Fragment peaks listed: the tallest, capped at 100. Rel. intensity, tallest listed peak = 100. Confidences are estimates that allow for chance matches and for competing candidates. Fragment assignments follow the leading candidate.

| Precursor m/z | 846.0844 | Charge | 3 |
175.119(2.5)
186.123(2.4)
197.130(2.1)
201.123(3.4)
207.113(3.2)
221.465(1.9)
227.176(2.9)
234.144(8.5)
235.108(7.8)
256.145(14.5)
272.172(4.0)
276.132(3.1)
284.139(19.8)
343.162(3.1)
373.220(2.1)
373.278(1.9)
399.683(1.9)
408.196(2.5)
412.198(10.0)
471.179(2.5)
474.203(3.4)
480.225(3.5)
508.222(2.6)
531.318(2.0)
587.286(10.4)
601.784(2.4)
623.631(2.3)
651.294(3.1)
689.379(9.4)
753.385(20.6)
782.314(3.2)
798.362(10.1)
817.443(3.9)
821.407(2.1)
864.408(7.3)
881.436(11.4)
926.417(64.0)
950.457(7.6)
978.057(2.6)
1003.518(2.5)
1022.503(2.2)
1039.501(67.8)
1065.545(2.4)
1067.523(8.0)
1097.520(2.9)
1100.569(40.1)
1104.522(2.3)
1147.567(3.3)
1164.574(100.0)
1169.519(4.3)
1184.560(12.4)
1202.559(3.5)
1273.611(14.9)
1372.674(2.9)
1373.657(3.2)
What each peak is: 1164.57 y10, 1039.50 b8, 926.42 b7, 1100.57 y10-CH4SO, 753.39 y7, 284.14 internal PW, 1273.61 b10, 256.15 internal PW-CO, 1184.56 b9-H2O, 881.44 y8, 798.36 b6, 412.20 internal PWQ, 689.38 y7-CH4SO, 234.14 y2, 1067.52 y9, 235.11 internal SF, 864.41 y8-NH3, 817.44 y8-CH4SO, 1202.56 b9, 201.12 internal LS, 1147.57 y10-NH3, 207.11 internal SF-CO, 651.29 b5, 276.13 internal FQ, 1372.67 b11, 1003.52 y9-CH4SO, 601.78 b9^2, 186.12 b1, 197.13 internal VP, 399.68 b6^2
Call: (+57.02)-KAFC(+57.02)SFQIYAVPWQGTM(+15.99)TLSK
Confidence in the match: 0.55
Other candidates: K(+57.02)AFC(+57.02)SFQIYAVPWQGTM(+15.99)TLSK (confidence 0.30)
Protein: Cystatin-C (CST3, P01034)
Location: 120-140
Observed mass: 2535.231 Da

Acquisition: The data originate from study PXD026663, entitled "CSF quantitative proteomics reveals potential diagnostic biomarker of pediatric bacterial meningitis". In terms of species, the sample is from Homo sapiens. The sample: material: cerebrospinal fluid. Enzyme used for proteolysis: trypsin. For these measurements the instrument was Q Exactive. The peak lists were processed by MaxQuant, which moves fragments of known charge to their 1+ m/z.